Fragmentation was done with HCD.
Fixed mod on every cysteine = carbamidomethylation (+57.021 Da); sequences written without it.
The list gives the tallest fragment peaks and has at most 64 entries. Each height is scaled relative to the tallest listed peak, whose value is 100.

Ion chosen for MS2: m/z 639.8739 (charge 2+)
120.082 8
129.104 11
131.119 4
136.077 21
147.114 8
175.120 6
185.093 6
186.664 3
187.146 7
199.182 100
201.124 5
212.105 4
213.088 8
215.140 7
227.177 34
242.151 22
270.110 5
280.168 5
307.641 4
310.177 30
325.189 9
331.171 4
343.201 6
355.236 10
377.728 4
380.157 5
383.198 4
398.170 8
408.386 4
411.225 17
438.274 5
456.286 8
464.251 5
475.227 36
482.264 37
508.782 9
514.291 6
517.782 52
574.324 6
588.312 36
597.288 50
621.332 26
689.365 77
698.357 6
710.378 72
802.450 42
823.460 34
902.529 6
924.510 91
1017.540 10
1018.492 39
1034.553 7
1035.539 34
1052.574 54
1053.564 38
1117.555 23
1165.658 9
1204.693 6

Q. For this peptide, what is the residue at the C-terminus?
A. Lysine (K)

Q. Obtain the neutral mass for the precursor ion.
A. Taking the proton mass 1.00728 off the m/z and then multiplying by 2 gives 1277.733 Da.

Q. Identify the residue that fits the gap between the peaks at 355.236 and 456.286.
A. With a residue mass of 101.048, threonine (T) matches the gap of 101.050.

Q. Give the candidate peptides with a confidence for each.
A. ILQTLLDATYK
Assignment confidence: confident, 99%

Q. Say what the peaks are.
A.
y1: 147.114
y2: 310.177
y3: 411.225
y4: 482.264
y5: 597.288
y6: 710.378
y7: 823.460
y8: 924.510
y9: 1052.574
y10: 1165.658
b2: 227.177
b3: 355.236
b4: 456.286
y1-H2O: 129.104
y4-H2O: 464.251
y9-H2O: 1034.553
y9-NH3: 1035.539
y9-H2O²⁺: 517.782
y10-H2O²⁺: 574.324
b4-H2O: 438.274
a2: 199.182
internal TL-CO: 187.146
internal TL: 215.140
internal LQ: 242.151
internal LQT-H2O: 325.189
internal LQT: 343.201
imm(Y): 136.077

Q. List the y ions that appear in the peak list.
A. y1, y2, y3, y4, y5, y6, y7, y8, y9 and y10.

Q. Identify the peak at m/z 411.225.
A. The signal at m/z 411.225 is annotated y3: the last 3 residues (TYK), charge 1+.

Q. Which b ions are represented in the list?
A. b2, b3 and b4.

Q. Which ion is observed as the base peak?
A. The ion observed at m/z 199.182 is a2. It represents the first 2 residues (IL), charge 1+, minus CO.